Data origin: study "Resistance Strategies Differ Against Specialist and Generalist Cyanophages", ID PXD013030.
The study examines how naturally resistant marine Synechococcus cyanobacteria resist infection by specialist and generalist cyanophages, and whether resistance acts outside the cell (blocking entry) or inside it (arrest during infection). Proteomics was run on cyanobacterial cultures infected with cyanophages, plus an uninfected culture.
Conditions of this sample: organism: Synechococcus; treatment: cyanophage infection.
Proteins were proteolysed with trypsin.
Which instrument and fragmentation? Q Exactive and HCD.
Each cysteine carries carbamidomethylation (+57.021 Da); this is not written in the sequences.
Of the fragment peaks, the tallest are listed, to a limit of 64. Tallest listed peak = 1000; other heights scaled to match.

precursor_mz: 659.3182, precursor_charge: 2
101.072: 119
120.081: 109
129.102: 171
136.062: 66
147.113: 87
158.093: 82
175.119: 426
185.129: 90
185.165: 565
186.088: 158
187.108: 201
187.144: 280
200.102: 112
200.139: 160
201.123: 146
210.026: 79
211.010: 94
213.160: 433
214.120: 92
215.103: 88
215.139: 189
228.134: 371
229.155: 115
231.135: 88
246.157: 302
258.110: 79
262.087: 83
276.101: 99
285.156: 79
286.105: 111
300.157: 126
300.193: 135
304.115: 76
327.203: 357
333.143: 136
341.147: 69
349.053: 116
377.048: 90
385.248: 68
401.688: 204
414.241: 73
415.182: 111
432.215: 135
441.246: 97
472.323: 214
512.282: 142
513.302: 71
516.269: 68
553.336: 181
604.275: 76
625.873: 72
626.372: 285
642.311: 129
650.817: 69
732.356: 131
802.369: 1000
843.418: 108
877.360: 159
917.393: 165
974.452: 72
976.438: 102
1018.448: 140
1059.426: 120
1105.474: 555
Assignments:
m/z 158.093: y1-NH3
m/z 175.119: y1
m/z 185.165: a2
m/z 201.123: internal LS
m/z 213.160: b2
m/z 246.157: y2
m/z 258.110: internal ADA
m/z 286.105: internal STD-H2O
m/z 300.193: b3
m/z 304.115: internal STD
m/z 401.688: y8²⁺
m/z 415.182: internal TDPT
m/z 432.215: y4
m/z 516.269: b5
m/z 604.275: y6
m/z 650.817: parent-NH3²⁺
m/z 802.369: y8
m/z 917.393: y9
m/z 1018.448: y10
m/z 1105.474: y11
Peptide: VLSTDPTGDADAR
Confidence in the match: near certain, 99%
Chemical formula: C53H88N16O23 | Mass error: +0.8 ppm | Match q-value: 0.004 | Precursor neutral mass: 1316.622 Da | Order taken from the database: V1-L2, P6-T7, G8-D9, A10-D11